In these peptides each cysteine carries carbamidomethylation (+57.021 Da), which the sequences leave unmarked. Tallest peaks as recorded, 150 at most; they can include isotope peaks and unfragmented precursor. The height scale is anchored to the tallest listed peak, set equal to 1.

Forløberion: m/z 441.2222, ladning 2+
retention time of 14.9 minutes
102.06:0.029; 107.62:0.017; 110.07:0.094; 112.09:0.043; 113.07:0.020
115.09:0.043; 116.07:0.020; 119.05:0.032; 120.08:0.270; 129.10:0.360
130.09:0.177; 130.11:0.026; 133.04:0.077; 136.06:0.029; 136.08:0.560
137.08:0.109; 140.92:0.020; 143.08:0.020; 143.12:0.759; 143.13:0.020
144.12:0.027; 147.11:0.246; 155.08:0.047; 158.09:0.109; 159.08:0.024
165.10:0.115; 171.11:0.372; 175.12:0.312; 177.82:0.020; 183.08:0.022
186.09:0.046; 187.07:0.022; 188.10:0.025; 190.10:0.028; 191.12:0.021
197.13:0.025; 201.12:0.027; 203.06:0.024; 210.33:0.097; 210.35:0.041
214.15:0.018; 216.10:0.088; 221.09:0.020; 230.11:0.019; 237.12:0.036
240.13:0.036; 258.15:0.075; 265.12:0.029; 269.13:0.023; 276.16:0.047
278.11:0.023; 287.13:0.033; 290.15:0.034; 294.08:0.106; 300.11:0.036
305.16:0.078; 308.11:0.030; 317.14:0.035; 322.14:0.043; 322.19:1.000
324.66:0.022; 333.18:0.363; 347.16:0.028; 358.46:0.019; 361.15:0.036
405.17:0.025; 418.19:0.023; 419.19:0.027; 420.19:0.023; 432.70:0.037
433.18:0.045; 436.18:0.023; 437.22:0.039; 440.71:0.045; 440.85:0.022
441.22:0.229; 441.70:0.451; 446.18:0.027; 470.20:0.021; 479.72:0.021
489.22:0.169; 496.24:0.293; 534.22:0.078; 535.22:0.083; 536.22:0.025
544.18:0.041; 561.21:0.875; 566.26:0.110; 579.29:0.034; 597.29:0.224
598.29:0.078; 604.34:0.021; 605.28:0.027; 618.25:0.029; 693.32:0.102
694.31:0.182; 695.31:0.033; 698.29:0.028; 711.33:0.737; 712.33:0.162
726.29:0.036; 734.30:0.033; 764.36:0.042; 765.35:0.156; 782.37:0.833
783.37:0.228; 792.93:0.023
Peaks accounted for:
| m/z | ion |
|---|---|
| 147.11 | y1 |
| 276.16 | y2 |
| 333.18 | y3 |
| 496.24 | y4 |
| 597.29 | y5 |
| 711.33 | y6 |
| 782.37 | y7 |
| 171.11 | b2 |
| 129.10 | y1-H2O |
| 130.09 | y1-NH3 |
| 258.15 | y2-H2O |
| 290.15 | y5-H2O(2+) |
| 693.32 | y6-H2O |
| 694.31 | y6-NH3 |
| 347.16 | y6-H2O(2+) |
| 764.36 | y7-H2O |
| 765.35 | y7-NH3 |
| 143.12 | a2 |
| 158.09 | int(AN-CO) |
| 159.08 | int(GE-CO) |
| 186.09 | int(AN) |
| 187.07 | int(GE) |
| 188.10 | int(NT-CO) |
| 216.10 | int(NT) |
| 221.09 | int(YG) |
| 237.12 | int(TY-CO) |
| 265.12 | int(TY) |
| 269.13 | int(ANT-H2O) |
| 287.13 | int(ANT) |
| 436.18 | int(NTYG) |
| 102.06 | imm(E) |
| 136.08 | imm(Y) |
| 130.11 | y1-H2O 13C |
| 137.08 | imm(Y) 13C |
| 144.12 | a2 13C |
| 598.29 | y5 13C |
| 695.31 | y6-NH3 13C |
| 712.33 | y6 13C |
| 783.37 | y7 13C |
Best match: VANTYGEK
Confidence: 99%
Molecular formula: C38H60N10O14
Source protein: Probable nitronate monooxygenase (CD630_21200, Q185Q7)
Position in protein: 194-201
Taxon: Clostridioides difficile
Observed mass: 880.430 Da

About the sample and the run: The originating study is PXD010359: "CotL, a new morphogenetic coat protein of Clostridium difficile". Derived from Clostridioides difficile 630. Spore protein pellets in 8 M urea/100 mM NH4HCO3, sonicated, reduced (TCEP), alkylated (iodoacetamide), digested with Lys-C then trypsin, C18 desalted; nLC-1000 coupled to Q Exactive HF, DDA. Conditions of this sample: strain: 630; material: spores; extract: total spore proteins, urea 8 M. Proteins were proteolysed with trypsin. Acquisition: HCD on Q Exactive HF.